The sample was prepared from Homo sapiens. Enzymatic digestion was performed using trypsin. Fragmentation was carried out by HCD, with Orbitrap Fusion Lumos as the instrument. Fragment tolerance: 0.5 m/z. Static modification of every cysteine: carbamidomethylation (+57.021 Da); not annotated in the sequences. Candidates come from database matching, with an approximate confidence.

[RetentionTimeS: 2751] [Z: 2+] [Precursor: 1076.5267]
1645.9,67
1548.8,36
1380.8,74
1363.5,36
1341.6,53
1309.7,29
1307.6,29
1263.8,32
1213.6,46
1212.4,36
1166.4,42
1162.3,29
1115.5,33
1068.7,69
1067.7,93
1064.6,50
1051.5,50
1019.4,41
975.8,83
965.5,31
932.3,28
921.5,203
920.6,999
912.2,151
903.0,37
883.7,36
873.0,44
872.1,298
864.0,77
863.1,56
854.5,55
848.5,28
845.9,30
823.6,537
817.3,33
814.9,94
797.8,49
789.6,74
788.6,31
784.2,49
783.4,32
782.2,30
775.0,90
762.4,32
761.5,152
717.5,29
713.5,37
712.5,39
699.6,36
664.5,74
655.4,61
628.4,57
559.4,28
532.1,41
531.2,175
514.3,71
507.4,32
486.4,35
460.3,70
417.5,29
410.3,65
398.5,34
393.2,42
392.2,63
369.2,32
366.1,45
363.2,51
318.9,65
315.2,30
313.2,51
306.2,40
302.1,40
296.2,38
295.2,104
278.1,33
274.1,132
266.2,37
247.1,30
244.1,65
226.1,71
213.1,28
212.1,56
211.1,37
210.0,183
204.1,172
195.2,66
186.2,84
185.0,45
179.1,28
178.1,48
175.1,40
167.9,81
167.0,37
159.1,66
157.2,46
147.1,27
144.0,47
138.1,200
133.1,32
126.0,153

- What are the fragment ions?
  133.1 -> y1 | 157.2 -> a2 | 159.1 -> imm(W) | 167.0 -> b2-18 | 185.0 -> b2 | 295.2 -> b3-18 | 302.1 -> y2-17 | 313.2 -> b3 | 392.2 -> b4-18 | 410.3 -> b4 | 507.4 -> b5 | 514.3 -> y4-17 | 531.2 -> y4 | 532.1 -> y4 M+1 | 775.0 -> y14^2 | 823.6 -> y15^2 | 872.1 -> y16^2 | 920.6 -> y17^2 | 975.8 -> y18-18^2 | 1067.7 -> p-18^2 | 1115.5 -> y9 | 1212.4 -> y10 | 1363.5 -> y12-17 | 1380.8 -> y12 | 1548.8 -> y14 | 1645.9 -> y15

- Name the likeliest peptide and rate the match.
  SPQPPPPAPAPARDELPDWN
Assignment confidence: very strong, 99%

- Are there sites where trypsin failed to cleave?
  Missed cleavage count: 1; located after R13.

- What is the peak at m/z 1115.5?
  m/z 1115.5 is due to y9, that is, the last 9 residues (ARDELPDWN), charge 1+.

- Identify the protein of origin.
  Neurosecretory protein VGF (VGF, O15240), residues 505 to 524.